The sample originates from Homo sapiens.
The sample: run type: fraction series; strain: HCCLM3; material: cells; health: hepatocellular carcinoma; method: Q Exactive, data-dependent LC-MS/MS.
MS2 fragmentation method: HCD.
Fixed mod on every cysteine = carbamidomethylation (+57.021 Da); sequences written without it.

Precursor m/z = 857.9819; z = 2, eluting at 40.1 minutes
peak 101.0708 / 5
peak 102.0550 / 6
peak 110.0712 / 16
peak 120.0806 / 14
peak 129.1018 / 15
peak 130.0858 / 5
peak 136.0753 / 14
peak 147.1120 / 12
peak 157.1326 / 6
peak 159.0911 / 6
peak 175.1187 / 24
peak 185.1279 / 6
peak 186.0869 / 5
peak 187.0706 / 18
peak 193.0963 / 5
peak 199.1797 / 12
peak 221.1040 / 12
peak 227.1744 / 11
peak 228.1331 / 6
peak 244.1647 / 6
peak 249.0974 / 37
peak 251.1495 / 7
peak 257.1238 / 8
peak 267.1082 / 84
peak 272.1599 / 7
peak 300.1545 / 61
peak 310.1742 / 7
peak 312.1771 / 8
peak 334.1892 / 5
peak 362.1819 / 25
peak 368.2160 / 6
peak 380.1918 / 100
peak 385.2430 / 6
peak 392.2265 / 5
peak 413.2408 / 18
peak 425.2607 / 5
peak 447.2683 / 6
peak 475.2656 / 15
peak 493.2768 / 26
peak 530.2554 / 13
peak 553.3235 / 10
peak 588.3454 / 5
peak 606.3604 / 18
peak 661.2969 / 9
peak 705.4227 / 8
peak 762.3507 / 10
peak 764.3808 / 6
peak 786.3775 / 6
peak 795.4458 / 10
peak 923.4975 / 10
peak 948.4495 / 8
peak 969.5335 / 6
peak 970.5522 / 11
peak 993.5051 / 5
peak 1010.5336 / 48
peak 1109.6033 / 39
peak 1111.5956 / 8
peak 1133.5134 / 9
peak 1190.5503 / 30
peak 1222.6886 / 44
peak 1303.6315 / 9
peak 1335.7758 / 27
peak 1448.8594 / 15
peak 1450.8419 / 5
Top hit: EHLILVSQLEQLHR
Est. probability: 99%
Mods: none
Precursor mass error: -2.0 ppm
Bond coverage: 11 of 13
Protein match: Gamma-tubulin complex component 2 (TUBGCP2, Q9BSJ2)
Species: Homo sapiens
Observed mass: 1713.949 Da
Peak assignments: imm(Q) (101.07); a1 (102.06); imm(H) (110.07); y1 (175.12); internal LI-28 (199.18); internal LI (227.17); b2-18 (249.10); internal HL (251.15); b2 (267.11); y2 (312.18); b3-18 (362.18); b3 (380.19); y3 (425.26); b4-18 (475.27); b4 (493.28); y4 (553.32); b5-18 (588.35); b5 (606.36); b6 (705.42); y6 (795.45); y7 (923.50); y8-17 (993.51); y8 (1010.53); y9 (1109.60); y10 (1222.69); y11 (1335.78); y12 (1448.86)